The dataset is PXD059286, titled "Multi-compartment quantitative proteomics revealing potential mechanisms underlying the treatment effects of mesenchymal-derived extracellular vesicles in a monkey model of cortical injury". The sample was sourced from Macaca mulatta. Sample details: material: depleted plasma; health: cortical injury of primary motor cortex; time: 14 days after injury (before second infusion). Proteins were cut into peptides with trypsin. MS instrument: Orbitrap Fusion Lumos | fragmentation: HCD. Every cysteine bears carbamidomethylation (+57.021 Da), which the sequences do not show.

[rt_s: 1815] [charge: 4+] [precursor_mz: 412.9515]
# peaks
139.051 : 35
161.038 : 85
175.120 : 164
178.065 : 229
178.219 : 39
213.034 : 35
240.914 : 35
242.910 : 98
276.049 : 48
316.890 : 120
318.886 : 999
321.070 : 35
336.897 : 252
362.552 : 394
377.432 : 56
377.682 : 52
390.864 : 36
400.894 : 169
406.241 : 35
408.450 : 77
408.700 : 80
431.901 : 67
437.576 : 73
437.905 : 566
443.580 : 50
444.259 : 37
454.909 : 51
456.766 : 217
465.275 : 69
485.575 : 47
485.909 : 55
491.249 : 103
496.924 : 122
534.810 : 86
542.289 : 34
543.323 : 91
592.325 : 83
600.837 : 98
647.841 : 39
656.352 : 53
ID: CCQDGVTRLPMRR
Certainty: 0.99
Alternatives: none
PTMs: only the fixed ones; Calculated mass: 1647.7756 Da; Precursor mass error: +0.8 ppm; Explained intensity: 37%; Cleavages seen: 6 of 12; Neutral mass: 1647.777 Da; Stretches of unproven order: G5-V6, T7-R12
Assignments:
175.120 → y1
321.070 → b2
362.552 → y9+++
400.894 → y10+++
406.241 → y6-NH3++
408.450 → prec-H2O++++
408.700 → prec-NH3++++
443.580 → y11+++
456.766 → y7-NH3++
465.275 → y7++
496.924 → y12+++
534.810 → y9-NH3++
542.289 → y4-NH3
543.323 → y9++
592.325 → y10-NH3++
600.837 → y10++
656.352 → y11-NH3++